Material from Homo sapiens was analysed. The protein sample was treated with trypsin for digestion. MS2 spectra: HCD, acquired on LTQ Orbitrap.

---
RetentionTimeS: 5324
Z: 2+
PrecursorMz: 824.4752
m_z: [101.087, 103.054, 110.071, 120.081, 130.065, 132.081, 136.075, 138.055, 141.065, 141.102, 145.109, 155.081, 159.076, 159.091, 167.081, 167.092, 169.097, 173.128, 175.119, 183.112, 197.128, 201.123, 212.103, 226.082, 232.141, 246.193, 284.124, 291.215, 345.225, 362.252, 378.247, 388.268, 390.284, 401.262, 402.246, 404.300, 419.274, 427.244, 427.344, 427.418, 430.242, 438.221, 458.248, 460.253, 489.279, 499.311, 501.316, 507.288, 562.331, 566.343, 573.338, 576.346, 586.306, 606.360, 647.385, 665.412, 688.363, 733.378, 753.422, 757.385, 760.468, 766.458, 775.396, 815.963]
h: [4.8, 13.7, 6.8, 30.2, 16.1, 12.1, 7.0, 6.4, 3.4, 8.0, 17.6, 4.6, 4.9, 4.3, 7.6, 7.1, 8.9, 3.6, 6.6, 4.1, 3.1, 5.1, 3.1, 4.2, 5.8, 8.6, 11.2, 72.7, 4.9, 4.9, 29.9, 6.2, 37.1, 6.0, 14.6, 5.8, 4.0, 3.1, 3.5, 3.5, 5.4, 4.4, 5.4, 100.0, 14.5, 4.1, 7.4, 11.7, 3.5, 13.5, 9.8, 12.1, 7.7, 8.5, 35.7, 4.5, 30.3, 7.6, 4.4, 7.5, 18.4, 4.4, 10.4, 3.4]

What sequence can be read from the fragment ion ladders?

Taking the precursor at m/z 824.4752 with its charge of 2+, we get a neutral mass of 1646.936 Da.

The y series is read from the C-terminus and starts from water plus a proton (19.018):
y1 291.215: +272.197 = K(+144.10)
y2 390.284: +99.069 = V
y3 576.346: +186.062 = E(+57.02)
y4 647.385: +71.039 = A
y5 760.468: +113.083 = L/I
Taking the last y ion from MH+ leaves 887.48 = residues not identified by this step

b ladder as read from the N-terminus, with a proton (1.007) as the base:
b1 232.141: +231.134 = S with the terminal +144.10
b2 345.225: +113.084 = L/I
b3 460.253: +115.028 = D
b4 573.338: +113.085 = L/I
b5 688.363: +115.025 = D
b6 775.396: +87.033 = S

b 775.396 plus y 760.468 differs from the neutral mass plus two protons by 113.09 = L/I

The peptide matched here is (+144.10)-SLDLDSIIAE(+57.02)VK(+144.10); its mass is calculated as 1646.933 Da. The ladders do not distinguish L from I.

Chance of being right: 0.90
Interpreted peaks: 145.109 is intact tag | 173.128 is int SI-CO | 183.112 is int SI-H2O | 201.123 is int SI | 232.141 is b1 | 291.215 is y1 | 345.225 is b2 | 390.284 is y2 | 460.253 is b3 | 573.338 is b4 | 576.346 is y3 | 647.385 is y4 | 688.363 is b5 | 757.385 is b6-H2O | 760.468 is y5 | 775.396 is b6 | 815.963 is precursor-NH3^2+